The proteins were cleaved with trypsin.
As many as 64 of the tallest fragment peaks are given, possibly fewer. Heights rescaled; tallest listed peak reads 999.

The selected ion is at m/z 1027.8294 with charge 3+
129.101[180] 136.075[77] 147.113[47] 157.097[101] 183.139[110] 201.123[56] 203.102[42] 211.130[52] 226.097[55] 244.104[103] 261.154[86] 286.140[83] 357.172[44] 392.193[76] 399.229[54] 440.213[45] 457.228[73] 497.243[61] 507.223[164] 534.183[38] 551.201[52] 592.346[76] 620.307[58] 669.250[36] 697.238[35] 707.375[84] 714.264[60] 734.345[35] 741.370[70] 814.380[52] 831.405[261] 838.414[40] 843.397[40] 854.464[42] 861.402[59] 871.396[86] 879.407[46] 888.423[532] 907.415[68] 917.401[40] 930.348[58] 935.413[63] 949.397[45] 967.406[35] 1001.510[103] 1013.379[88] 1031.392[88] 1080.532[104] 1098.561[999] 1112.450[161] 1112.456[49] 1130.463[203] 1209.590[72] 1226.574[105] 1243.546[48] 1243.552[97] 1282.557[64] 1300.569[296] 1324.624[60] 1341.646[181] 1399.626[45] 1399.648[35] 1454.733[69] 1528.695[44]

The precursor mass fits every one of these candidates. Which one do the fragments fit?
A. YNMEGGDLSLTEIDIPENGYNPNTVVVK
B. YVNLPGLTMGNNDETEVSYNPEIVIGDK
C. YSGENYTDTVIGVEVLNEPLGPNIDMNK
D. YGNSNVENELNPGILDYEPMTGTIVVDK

The answer is YSGENYTDTVIGVEVLNEPLGPNIDMNK, option C.

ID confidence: very strong
Fragment annotation: 147.113 (y(1)), 261.154 (y(2)), 392.193 (y(3)), 507.223 (y(4)), 620.307 (y(5)), 734.345 (y(6)), 831.405 (y(7)), 888.423 (y(8)), 1001.510 (y(9)), 1098.561 (y(10)), 1341.646 (y(12)), 1454.733 (y(13)), 714.264 (b(6)), 930.348 (b(8)), 1031.392 (b(9)), 1130.463 (b(10)), 1243.546 (b(11)), 1300.569 (b(12)), 1399.648 (b(13)), 1528.695 (b(14)), 129.101 (y(1)-H2O), 814.380 (y(7)-NH3), 871.396 (y(8)-NH3), 1209.590 (y(11)-H2O), 1324.624 (y(12)-NH3), 534.183 (b(5)-NH3), 697.238 (b(6)-NH3), 1013.379 (b(9)-H2O), 1112.456 (b(10)-H2O), 1282.557 (b(12)-H2O), 157.097 (int(GV)), 201.123 (int(TV)), 286.140 (int(GVE)), 440.213 (int(PNID)), 592.346 (int(PLGPNI)), 136.075 (imm. Y)